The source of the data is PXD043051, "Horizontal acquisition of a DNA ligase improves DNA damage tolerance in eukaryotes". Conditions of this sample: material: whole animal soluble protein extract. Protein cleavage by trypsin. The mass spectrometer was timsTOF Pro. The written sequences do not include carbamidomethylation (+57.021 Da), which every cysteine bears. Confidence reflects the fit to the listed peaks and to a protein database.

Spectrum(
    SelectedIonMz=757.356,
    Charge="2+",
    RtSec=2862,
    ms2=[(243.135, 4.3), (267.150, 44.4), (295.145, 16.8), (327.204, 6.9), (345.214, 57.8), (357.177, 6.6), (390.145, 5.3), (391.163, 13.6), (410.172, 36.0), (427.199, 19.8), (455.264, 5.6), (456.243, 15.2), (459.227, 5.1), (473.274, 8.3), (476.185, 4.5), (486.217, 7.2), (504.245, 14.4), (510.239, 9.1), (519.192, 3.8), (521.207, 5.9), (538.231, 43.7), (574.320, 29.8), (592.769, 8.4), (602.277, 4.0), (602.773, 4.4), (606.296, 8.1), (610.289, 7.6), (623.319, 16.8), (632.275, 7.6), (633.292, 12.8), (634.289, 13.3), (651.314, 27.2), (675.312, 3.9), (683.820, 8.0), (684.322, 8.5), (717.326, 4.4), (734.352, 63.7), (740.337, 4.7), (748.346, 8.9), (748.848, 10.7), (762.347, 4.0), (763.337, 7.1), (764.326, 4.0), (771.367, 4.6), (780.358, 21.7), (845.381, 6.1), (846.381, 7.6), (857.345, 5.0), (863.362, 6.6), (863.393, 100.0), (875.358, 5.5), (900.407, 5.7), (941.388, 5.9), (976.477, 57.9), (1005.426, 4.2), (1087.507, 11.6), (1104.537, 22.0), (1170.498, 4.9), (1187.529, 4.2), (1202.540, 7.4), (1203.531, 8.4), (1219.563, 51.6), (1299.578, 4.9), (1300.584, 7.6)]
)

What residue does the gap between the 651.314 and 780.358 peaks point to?
The spacing of 129.044 matches glutamate (E), whose residue mass is 129.043.

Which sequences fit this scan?
FFDQLECTQPTK
Chance of being right: 0.99

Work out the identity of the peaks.
243.135 is internal LE, 267.150 is a2, 295.145 is b2, 327.204 is y3-H2O, 345.214 is y3, 357.177 is internal DQL, 390.145 is internal CTQ, 391.163 is internal FDQ, 410.172 is b3, 455.264 is y4-H2O, 456.243 is y4-NH3, 473.274 is y4, 486.217 is internal DQLE, 504.245 is internal FDQL, 510.239 is a4, 521.207 is b4-NH3, 538.231 is b4, 574.320 is y5, 610.289 is y10(2+), 623.319 is a5, 634.289 is b5-NH3, 651.314 is b5, 675.312 is y11-NH3(2+), 683.820 is y11(2+), 684.322 is y11(2+) iso1, 717.326 is y6-NH3, 734.352 is y6, 748.346 is precursor-H2O(2+), 748.848 is precursor-NH3(2+), 762.347 is b6-H2O, 763.337 is b6-NH3, 780.358 is b6, 845.381 is y7-H2O, 863.393 is y7, 976.477 is y8, 1087.507 is y9-NH3, 1104.537 is y9, 1202.540 is y10-NH3, 1219.563 is y10

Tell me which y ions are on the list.
y3, y4, y5, y6, y7, y8, y9, y10 and y11.